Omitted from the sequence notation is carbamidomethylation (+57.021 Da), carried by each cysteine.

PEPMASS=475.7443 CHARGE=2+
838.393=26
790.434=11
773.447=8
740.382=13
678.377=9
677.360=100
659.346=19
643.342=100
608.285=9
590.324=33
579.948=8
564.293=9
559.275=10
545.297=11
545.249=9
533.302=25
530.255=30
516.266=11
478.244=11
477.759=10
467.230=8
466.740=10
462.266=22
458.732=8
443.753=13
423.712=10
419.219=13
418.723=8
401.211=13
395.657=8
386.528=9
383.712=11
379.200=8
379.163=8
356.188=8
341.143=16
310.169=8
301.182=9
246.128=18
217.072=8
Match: CLSGATSVR
How sure: strong, 90%
Mods: only the fixed ones
Theoretical neutral mass: 949.4651 Da
Backbone bonds with an ion: 5 of 8
Protein match: Cyclase homology domain protein (CCNA_01481, A0A0H3C870)
Observed mass: 949.474 Da
Order taken from the database: T6-R9
Peak assignments:
677.360  y7
590.324  y6
533.302  y5
462.266  y4
659.346  y7-H2O
246.128  a2
790.434  y8
467.230  precursor-NH3++

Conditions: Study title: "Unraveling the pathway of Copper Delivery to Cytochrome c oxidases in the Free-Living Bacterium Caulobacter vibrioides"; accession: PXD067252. The sample comes from Caulobacter vibrioides NA1000. Conditions of this sample: strain: NA1000; material: whole cells. The digest was prepared with trypsin. Mass spectrometer used: timsTOF Pro.